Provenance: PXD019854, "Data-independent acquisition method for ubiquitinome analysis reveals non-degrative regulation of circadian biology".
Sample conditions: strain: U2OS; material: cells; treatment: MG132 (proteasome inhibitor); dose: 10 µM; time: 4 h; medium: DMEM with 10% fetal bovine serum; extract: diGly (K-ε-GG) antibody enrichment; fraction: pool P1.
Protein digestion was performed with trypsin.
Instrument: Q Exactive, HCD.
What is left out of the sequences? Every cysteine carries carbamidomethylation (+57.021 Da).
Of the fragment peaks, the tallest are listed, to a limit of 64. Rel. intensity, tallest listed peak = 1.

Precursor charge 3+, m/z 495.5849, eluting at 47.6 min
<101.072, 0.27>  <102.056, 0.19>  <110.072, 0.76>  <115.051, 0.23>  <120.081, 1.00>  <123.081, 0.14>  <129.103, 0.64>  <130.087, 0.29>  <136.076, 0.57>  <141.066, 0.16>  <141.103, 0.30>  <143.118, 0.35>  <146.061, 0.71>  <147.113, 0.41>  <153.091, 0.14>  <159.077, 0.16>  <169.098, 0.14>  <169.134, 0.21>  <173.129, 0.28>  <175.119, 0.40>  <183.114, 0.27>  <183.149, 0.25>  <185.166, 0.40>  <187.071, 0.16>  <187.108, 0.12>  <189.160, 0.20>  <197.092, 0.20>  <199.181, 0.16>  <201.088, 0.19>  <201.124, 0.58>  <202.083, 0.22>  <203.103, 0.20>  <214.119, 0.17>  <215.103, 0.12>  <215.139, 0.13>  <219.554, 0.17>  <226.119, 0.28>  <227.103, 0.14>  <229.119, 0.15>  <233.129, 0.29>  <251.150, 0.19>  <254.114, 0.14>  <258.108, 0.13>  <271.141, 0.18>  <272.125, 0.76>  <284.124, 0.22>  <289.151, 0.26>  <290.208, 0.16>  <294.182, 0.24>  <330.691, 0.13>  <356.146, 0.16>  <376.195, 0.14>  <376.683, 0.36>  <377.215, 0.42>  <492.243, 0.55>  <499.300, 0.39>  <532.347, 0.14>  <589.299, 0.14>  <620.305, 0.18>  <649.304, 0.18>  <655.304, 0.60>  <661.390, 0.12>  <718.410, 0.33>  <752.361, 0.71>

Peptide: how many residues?
Peptide length = 11 residues.

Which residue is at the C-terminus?
Arginine, written R.

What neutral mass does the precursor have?
1483.733 Da = 3 × (m/z − 1.00728).

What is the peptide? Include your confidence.
- YK[GG]DVLPYDTTR (99%)

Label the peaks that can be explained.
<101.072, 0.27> [unknown]  <102.056, 0.19> [unknown]  <110.072, 0.76> [unknown]  <115.051, 0.23> [unknown]  <120.081, 1.00> [unknown]  <123.081, 0.14> [unknown]  <129.103, 0.64> [unknown]  <130.087, 0.29> [unknown]  <136.076, 0.57> [immonium Y]  <141.066, 0.16> [unknown]  <141.103, 0.30> [unknown]  <143.118, 0.35> [unknown]  <146.061, 0.71> [unknown]  <147.113, 0.41> [unknown]  <153.091, 0.14> [unknown]  <159.077, 0.16> [unknown]  <169.098, 0.14> [unknown]  <169.134, 0.21> [unknown]  <173.129, 0.28> [unknown]  <175.119, 0.40> [y1]  <183.114, 0.27> [unknown]  <183.149, 0.25> [unknown]  <185.166, 0.40> [unknown]  <187.071, 0.16> [unknown]  <187.108, 0.12> [unknown]  <189.160, 0.20> [unknown]  <197.092, 0.20> [unknown]  <199.181, 0.16> [unknown]  <201.088, 0.19> [unknown]  <201.124, 0.58> [unknown]  <202.083, 0.22> [unknown]  <203.103, 0.20> [unknown]  <214.119, 0.17> [unknown]  <215.103, 0.12> [unknown]  <215.139, 0.13> [unknown]  <219.554, 0.17> [unknown]  <226.119, 0.28> [unknown]  <227.103, 0.14> [unknown]  <229.119, 0.15> [unknown]  <233.129, 0.29> [unknown]  <251.150, 0.19> [unknown]  <254.114, 0.14> [unknown]  <258.108, 0.13> [unknown]  <271.141, 0.18> [unknown]  <272.125, 0.76> [unknown]  <284.124, 0.22> [unknown]  <289.151, 0.26> [unknown]  <290.208, 0.16> [unknown]  <294.182, 0.24> [unknown]  <330.691, 0.13> [unknown]  <356.146, 0.16> [unknown]  <376.195, 0.14> [unknown]  <376.683, 0.36> [y6²⁺]  <377.215, 0.42> [y3]  <492.243, 0.55> [y4]  <499.300, 0.39> [unknown]  <532.347, 0.14> [unknown]  <589.299, 0.14> [unknown]  <620.305, 0.18> [b4]  <649.304, 0.18> [unknown]  <655.304, 0.60> [y5]  <661.390, 0.12> [unknown]  <718.410, 0.33> [unknown]  <752.361, 0.71> [y6]

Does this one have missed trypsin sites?
No missed sites.